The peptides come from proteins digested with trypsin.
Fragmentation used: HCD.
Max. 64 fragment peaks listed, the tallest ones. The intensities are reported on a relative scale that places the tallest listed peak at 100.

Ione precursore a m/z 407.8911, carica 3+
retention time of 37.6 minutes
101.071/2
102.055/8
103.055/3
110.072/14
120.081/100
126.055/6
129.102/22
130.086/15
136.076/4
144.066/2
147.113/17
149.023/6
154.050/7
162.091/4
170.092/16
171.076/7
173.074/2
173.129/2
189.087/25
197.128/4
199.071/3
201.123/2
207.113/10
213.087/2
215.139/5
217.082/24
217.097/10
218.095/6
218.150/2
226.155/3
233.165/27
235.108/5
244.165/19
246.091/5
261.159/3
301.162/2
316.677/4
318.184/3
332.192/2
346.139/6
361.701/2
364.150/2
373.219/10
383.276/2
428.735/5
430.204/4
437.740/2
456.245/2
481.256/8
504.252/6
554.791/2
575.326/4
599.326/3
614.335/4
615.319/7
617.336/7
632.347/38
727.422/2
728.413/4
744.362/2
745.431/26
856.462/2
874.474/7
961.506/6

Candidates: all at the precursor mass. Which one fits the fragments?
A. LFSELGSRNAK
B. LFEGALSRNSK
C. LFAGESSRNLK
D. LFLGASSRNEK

The peptide is LFSELGSRNAK (A). b and y ions that find a matching peak: 14 for A, 7 for B, 6 for C and 5 for D.

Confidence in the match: 99%
Fragment assignments: 147.113 is y1, 218.150 is y2, 332.192 is y3, 575.326 is y5, 632.347 is y6, 316.677 is y6²⁺, 745.431 is y7, 373.219 is y7²⁺, 874.474 is y8, 437.740 is y8²⁺, 961.506 is y9, 481.256 is y9²⁺, 554.791 is y10²⁺, 261.159 is b2, 129.102 is y1-H2O, 130.086 is y1-NH3, 201.123 is y2-NH3, 614.335 is y6-H2O, 615.319 is y6-NH3, 727.422 is y7-H2O, 856.462 is y8-H2O, 428.735 is y8-H2O²⁺, 233.165 is a2, 189.087 is internal SE-CO, 199.071 is internal SE-H2O, 207.113 is internal FS-CO, 217.082 is internal SE, 217.097 is internal FS-H2O, 235.108 is internal FS, 301.162 is internal GSR, 346.139 is internal FSE-H2O, 364.150 is internal FSE, 102.055 is Imm-E, 120.081 is Imm-F